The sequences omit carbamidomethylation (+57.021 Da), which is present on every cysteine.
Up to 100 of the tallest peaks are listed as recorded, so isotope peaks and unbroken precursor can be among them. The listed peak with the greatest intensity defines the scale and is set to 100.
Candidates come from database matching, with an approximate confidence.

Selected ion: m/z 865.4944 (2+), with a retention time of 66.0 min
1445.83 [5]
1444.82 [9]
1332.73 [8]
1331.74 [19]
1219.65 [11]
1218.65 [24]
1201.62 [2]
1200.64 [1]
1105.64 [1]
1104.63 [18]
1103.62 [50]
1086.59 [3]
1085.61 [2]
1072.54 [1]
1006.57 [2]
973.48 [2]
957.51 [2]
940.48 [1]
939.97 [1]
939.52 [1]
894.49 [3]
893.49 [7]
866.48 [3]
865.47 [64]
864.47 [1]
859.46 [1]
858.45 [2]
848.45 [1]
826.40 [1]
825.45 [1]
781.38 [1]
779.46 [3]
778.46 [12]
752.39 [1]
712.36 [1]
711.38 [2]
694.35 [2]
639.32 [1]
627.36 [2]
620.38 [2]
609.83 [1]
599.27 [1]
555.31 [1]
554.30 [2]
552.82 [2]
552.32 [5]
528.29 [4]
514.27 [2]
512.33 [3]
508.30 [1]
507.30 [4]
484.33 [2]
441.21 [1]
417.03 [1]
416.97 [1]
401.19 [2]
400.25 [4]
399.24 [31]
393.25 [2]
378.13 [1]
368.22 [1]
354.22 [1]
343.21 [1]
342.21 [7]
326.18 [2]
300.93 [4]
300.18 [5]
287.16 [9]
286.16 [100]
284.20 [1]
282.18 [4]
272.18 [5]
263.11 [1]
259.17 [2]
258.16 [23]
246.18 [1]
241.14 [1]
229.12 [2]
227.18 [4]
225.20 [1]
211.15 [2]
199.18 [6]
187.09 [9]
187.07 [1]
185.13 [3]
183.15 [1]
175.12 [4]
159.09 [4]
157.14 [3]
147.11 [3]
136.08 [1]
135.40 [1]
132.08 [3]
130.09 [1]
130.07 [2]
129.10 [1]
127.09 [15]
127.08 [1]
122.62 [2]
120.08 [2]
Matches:
- VWIIDPIDGTLNFVK	95%
Mass error: +16.9 ppm | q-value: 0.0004 | Neutral mass: 1728.974 Da | Order not fixed by the main ion series: V1-W2, G9-T10
Annotated peaks: 120.08 -> imm F | 129.10 -> y1-H2O | 130.09 -> y1-NH3 | 147.11 -> y1 | 159.09 -> imm W | 183.15 -> internal PI-CO | 199.18 -> internal II-CO | 211.15 -> internal PI | 227.18 -> internal II | 229.12 -> internal ID | 246.18 -> y2 | 258.16 -> a2 | 259.17 -> a2 M+1 | 272.18 -> internal WI-CO | 286.16 -> b2 | 287.16 -> b2 M+1 | 300.18 -> internal WI | 326.18 -> internal IDP | 342.21 -> internal IID | 393.25 -> y3 | 399.24 -> b3 | 400.25 -> b3 M+1 | 441.21 -> internal DPID | 484.33 -> a4 | 507.30 -> y4 | 512.33 -> b4 | 528.29 -> internal WIID | 552.32 -> y10 2+ | 552.82 -> y10 2+ M+1 | 609.83 -> y11 2+ | 620.38 -> y5 | 627.36 -> b5 | 778.46 -> y7 | 779.46 -> y7 M+1 | 893.49 -> y8 | 894.49 -> y8 M+1 | 1006.57 -> y9 | 1085.61 -> y10-H2O | 1086.59 -> y10-NH3 | 1103.62 -> y10 | 1104.63 -> y10 M+1 | 1105.64 -> y10 M+2 | 1200.64 -> y11-H2O | 1201.62 -> y11-NH3 | 1218.65 -> y11 | 1219.65 -> y11 M+1 | 1331.74 -> y12 | 1332.73 -> y12 M+1 | 1444.82 -> y13 | 1445.83 -> y13 M+1

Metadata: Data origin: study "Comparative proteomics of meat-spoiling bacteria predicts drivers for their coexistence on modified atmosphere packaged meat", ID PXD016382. Recorded for this sample: material: bacterial cells; medium: meat simulation medium; time: exponential growth phase. Proteins were proteolysed with trypsin. The peptide ions were fragmented by HCD; the mass spectrometer was Q Exactive HF-X.